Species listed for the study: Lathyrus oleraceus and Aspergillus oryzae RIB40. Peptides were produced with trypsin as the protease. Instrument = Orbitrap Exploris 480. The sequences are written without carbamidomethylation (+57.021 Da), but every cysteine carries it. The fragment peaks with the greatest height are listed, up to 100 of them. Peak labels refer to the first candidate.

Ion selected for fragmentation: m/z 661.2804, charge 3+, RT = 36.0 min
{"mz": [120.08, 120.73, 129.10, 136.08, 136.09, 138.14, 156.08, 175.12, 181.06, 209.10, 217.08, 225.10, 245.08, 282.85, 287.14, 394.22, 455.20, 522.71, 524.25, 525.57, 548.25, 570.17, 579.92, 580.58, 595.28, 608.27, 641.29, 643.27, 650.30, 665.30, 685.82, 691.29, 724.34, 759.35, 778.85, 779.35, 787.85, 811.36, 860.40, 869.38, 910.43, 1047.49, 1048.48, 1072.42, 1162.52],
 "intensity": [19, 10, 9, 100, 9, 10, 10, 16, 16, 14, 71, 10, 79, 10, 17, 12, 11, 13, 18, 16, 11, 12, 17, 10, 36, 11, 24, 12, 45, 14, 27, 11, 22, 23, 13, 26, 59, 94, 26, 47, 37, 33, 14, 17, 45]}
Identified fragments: 175.12 y1+ +R, 595.28 y5+, 724.34 y6+ +E, 811.36 y7+ +S, 910.43 y8+ +V, 1047.49 y9+ +H, 524.25 y9++, 1162.52 y10+ +N[Deamidated], 650.30 y11++ +H, 685.82 y12++ +A, 759.35 y13++ +F, 787.85 y14++ +G, 525.57 y14+++, 869.38 y15++ +Y, 579.92 y15+++, 245.08 b2+ +DE, 1072.42 b9+, 287.14 y2-NH3+, 641.29 y11-H2O++, 778.85 y14-H2O++, 779.35 y14-NH3++, 217.08 a2+, 209.10 int. AH, 120.08 immonium F, 136.08 immonium Y
Candidate: DEYGFAHN[Deamidated]HVSEGAYER
Estimated confidence: 98%
Mass error: -2.2 ppm
Bond coverage: 12 of 16
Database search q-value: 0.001
Species: Aspergillus oryzae
Residues whose order the peaks leave open: D1-E2, G13-E16